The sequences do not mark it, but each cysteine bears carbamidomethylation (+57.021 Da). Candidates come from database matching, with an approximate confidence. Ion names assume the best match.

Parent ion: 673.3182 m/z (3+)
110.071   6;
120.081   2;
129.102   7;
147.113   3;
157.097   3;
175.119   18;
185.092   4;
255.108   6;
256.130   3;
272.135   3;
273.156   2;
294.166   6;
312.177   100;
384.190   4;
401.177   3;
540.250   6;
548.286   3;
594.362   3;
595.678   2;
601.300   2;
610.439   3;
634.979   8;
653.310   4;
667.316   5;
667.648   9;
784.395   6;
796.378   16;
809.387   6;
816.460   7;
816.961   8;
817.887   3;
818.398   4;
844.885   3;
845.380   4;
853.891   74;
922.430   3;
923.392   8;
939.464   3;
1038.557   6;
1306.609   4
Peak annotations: 175.119 = y1 +R, 312.177 = y2 +H, 939.464 = y8, 548.286 = y9++ +R, 809.387 = y13++, 634.979 = y15+++ +RE, 272.135 = b2 +DR, 401.177 = b3 +E, 923.392 = b7, 540.250 = b8++ +R, 796.378 = b13++, 853.891 = b14++ +D, 294.166 = y2-H2O, 255.108 = b2-NH3, 844.885 = b14-H2O++, 845.380 = b14-NH3++, 667.316 = parent-H2O+++, 667.648 = parent-NH3+++, 157.097 = PS-CO internal, 185.092 = PS internal, 110.071 = Imm-H, 120.081 = Imm-F
Sequence: DREPYFDRPSNITDHR (0.90)
Modifications: none
Chemical formula: C86H128N28O29
Theoretical neutral mass: 2016.9402 Da
Precursor error: -3.7 ppm
Backbone bonds with an ion: 8 of 15
Species: Mus musculus
Precursor neutral mass: 2016.933 Da
Stretches of unproven order: P4-D7, P9-T13

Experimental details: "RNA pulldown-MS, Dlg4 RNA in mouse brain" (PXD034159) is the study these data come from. Species: Mus musculus. The sample: material: brain lysate; extract: RNA pulldown eluate (biotin elution). The protease used was trypsin. Mass spectrometer used: Q Exactive HF.